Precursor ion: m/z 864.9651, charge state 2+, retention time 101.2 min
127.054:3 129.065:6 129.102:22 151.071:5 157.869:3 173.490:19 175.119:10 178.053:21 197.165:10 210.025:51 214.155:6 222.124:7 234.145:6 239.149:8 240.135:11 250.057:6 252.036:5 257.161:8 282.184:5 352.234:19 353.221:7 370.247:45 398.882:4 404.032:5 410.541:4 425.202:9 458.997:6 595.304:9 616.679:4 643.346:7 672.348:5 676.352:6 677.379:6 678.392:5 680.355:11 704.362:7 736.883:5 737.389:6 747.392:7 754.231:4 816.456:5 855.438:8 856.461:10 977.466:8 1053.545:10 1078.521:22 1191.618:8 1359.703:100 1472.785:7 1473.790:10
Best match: KQIPAITC(cam)IQSQWR (90%)
Molecular formula: C76H125N23O21S
Monoisotopic mass: 1727.9141 Da
Intensity explained: 53%
Cleavages seen: 7 of 13
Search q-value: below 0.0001
From protein: Ras GTPase-activating-like protein IQGAP1 (Iqgap1, Q9JKF1)
Matched peaks:
127.054 3 none
129.065 6 none
129.102 22 none
151.071 5 none
157.869 3 none
173.490 19 none
175.119 10 y1
178.053 21 none
197.165 10 none
210.025 51 none
214.155 6 none
222.124 7 none
234.145 6 none
239.149 8 b2-H2O
240.135 11 b2-NH3
250.057 6 none
252.036 5 none
257.161 8 b2
282.184 5 IPA internal
352.234 19 b3-H2O
353.221 7 b3-NH3
370.247 45 b3
398.882 4 none
404.032 5 none
410.541 4 none
425.202 9 none
458.997 6 none
595.304 9 none
616.679 4 none
643.346 7 none
672.348 5 none
676.352 6 b12-NH3++
677.379 6 none
678.392 5 none
680.355 11 y11++
704.362 7 y5
736.883 5 y12++
737.389 6 y12++ isotope
747.392 7 none
754.231 4 none
816.456 5 none
855.438 8 none
856.461 10 parent-NH3++
977.466 8 y7
1053.545 10 none
1078.521 22 y8
1191.618 8 y9
1359.703 100 y11
1472.785 7 y12
1473.790 10 y12 isotope

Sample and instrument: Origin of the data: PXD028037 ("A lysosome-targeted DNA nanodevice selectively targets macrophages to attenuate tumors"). The sample is from Mus musculus. Proteins were digested with trypsin. Instrument = Orbitrap Fusion Lumos; fragmentation = HCD.